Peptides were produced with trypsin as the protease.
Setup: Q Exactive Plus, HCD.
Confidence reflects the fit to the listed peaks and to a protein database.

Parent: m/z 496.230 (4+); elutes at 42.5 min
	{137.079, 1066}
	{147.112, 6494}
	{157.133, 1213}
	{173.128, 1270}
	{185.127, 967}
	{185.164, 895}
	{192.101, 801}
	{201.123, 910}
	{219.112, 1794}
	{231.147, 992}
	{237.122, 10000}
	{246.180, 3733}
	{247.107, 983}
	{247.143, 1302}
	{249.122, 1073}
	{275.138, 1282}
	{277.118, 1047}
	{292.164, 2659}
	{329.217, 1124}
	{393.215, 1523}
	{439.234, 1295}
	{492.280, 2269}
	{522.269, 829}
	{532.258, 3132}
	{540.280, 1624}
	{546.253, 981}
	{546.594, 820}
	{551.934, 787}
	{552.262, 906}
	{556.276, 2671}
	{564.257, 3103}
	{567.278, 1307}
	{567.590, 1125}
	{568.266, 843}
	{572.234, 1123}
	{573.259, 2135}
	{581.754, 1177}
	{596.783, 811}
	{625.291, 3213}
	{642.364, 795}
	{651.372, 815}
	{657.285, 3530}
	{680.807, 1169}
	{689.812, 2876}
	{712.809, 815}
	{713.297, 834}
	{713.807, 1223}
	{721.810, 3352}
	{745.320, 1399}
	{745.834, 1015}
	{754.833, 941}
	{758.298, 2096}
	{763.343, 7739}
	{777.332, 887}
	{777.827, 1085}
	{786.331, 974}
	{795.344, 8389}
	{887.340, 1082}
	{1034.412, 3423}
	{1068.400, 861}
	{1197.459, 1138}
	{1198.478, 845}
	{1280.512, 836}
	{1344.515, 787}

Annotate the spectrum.
147.112 → y1 +K
246.180 → y2 +V
556.276 → y4 +YM[+15.9949]
564.257 → y9^2+
657.285 → y11^2+ +GE
721.810 → y12^2+ +E
573.259 → y14^3+ +KF
393.215 → b3 +TYK
540.280 → b4 +F
713.807 → b12^2+
795.344 → b13^2+ +Y
329.217 → y3-CH4SO
492.280 → y4-CH4SO
532.258 → y9-CH4SO^2+
625.291 → y11-CH4SO^2+
689.812 → y12-CH4SO^2+
712.809 → y12-H2O^2+
713.297 → y12-NH3^2+
247.107 → b2-H2O
522.269 → b4-H2O
786.331 → b13-H2O^2+
237.122 → a2
249.122 → FE-CO internal
277.118 → FE internal
292.164 → YK internal
439.234 → YKF internal

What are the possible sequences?
* TYKFEGEARDNDYM[+15.9949]VK [0.99]

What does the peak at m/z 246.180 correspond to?
m/z 246.180 represents y2, namely the last 2 residues (VK), charge 1+.